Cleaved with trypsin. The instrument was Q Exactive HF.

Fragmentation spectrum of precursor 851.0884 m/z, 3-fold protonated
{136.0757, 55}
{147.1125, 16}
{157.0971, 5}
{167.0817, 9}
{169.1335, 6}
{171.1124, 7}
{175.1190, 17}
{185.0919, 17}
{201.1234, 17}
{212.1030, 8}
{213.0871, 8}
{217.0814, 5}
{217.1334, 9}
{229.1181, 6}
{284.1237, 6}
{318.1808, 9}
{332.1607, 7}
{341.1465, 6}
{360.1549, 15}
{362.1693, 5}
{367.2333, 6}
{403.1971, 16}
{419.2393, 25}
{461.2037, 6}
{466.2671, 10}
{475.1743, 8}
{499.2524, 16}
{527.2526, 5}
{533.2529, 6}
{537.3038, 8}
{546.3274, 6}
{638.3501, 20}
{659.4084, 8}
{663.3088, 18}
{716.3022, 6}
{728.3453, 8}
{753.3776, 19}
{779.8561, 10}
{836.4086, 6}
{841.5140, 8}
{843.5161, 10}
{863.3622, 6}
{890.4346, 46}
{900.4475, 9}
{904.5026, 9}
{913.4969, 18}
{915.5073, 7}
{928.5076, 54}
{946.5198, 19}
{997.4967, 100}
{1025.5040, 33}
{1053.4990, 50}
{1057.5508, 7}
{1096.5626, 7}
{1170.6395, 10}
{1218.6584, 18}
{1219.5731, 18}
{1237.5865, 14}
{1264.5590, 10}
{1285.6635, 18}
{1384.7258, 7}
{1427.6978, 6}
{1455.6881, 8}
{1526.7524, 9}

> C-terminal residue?
The residue is lysine (K).

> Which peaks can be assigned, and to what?
| m/z | ion |
|---|---|
| 997.50 | y(9) |
| 136.08 | Imm-Y |
| 1053.50 | b(8) |
| 890.43 | b(7) |
| 1025.50 | a(8) |
| 419.24 | b(3) |
| 638.35 | y(6) |
| 753.38 | y(7) |
| 1219.57 | b(10)-H2O |
| 663.31 | b(5) |
| 185.09 | internal-PS |
| 201.12 | internal-VE-CO |
| 403.20 | internal-PSFA |
| 147.11 | y(1) |
| 499.25 | y(9)^2+ |
| 360.15 | internal-PFD |
| 1237.59 | b(10) |
| 466.27 | y(4) |
| 167.08 | internal-PS-H2O |
| 900.45 | y(8) |
| 1455.69 | b(12) |
| 537.30 | y(5) |
| 728.35 | b(12)^2+ |
| 1096.56 | y(10) |
| 332.16 | b(5)^2+ |
| 1427.70 | a(12) |
| 229.12 | internal-VE |
| 461.20 | internal-PFDT |
| 527.25 | b(8)^2+ |
| 217.08 | internal-DT |
| 157.10 | internal-GV |

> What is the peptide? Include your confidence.
- YRVEDLNYPSFAVPFDTAYGVK (confidence 0.99)
Probably co-isolated: AVFVDLEPTVIDEVR [z=2] - b(2) 171.11, y(1) 175.12, b(3) 318.18, y(8) 928.51, y(9) 1057.55, y(10) 1170.64, y(11) 1285.66, y(12) 1384.73